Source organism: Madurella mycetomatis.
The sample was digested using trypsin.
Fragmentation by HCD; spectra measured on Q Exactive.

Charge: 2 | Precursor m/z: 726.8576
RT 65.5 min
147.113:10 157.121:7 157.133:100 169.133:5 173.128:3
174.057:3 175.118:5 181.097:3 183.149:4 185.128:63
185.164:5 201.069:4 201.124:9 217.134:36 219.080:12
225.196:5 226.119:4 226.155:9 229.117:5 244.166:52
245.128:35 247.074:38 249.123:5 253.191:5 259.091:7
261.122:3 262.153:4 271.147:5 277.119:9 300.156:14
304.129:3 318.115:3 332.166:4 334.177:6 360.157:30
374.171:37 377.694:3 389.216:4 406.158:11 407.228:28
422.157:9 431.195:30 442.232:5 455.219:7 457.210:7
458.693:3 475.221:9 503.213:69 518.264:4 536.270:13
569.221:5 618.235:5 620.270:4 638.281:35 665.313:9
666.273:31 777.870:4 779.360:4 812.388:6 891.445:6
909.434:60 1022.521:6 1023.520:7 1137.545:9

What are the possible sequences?
AIMDIPFEEYPK
Match probability: 0.99

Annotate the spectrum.
157.133 a2
503.213 internal PFEE
185.128 b2
909.434 y7
244.166 y2
247.074 internal MD
374.171 internal PFE
217.134 internal PF-28
245.128 internal PF
666.273 internal PFEEY
360.157 internal IMD
431.195 b4
407.228 y3
536.270 y4
219.080 internal MD-28
406.158 internal FEE
147.113 y1
422.157 internal EEY
226.155 y2-18
1137.545 y9
201.124 internal DI-28
665.313 y5
277.119 internal FE
1023.520 y8 iso1
259.091 internal EE
455.219 y7(2+)
457.210 internal MDIP
1022.521 y8
812.388 y6
229.117 internal DI
249.123 internal FE-28
569.221 internal FEEY
518.264 y4-18
389.216 y3-18
261.122 internal YP

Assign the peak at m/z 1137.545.
Peak m/z 1137.545 -> y9: the last 9 residues (DIPFEEYPK), charge 1+.

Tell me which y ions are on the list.
y1, y2, y3, y4, y5, y6, y7, y8 and y9.

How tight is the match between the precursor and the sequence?
With a calculated m/z of 726.8576, the error comes to 0.0 ppm.

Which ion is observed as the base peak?
m/z: 157.133 | Ion: a2 | Description: the first 2 residues (AI), charge 1+, minus CO